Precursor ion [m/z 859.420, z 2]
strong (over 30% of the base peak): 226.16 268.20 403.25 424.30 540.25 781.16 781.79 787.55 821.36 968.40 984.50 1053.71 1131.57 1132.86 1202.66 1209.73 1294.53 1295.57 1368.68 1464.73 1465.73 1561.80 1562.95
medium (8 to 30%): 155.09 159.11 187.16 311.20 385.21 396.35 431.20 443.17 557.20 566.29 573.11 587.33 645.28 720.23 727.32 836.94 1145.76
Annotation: 557.20 y5, 720.23 y6, 821.36 y7, 968.40 y8, 1131.57 y9, 566.29 y9^2, 1294.53 y10, 1464.73 y12, 1561.80 y13, 781.79 y13^2, 311.20 b3, 424.30 b4, 587.33 b5, 403.25 y4-NH3, 540.25 y5-NH3, 226.16 a2, 396.35 a4, 1295.57 y10 isotope, 1465.73 y12 isotope, 1562.95 y13 isotope
Assignment: (+57.02)-VPGLYYFTYHASSR
ID confidence: probable, 85%
Competing matches: none of these (outside chance, 15%)
Mods: carbamidomethylation on the N-terminus
Chemical formula: C81H112N20O22
Calculated mass: 1716.8260 Da
Intensity explained: 62%
Bond coverage: 9 of 13
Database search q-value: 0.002
Protein's organism: Homo sapiens
Observed mass: 1716.825 Da
Residues whose order the peaks leave open: H10-R14

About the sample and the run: The study covers Homo sapiens and Human coronavirus OC43. The study maps the subcellular location of human proteins by immuno-capture of organelles and subcellular structures from HEK293 cells carrying CRISPR-introduced endogenous tags, followed by mass spectrometry. It also profiles how protein localization changes after infection with coronavirus OC43. A centrifugation-based nuclear/organelle/cytosol fractionation complements the immunoprecipitations. Conditions of this sample: strain: HEK293; material: cells. The proteins underwent trypsin digestion. Spectra from Orbitrap Fusion Lumos, fragmentation method HCD. Expect fragment mass errors of up to 0.5 m/z.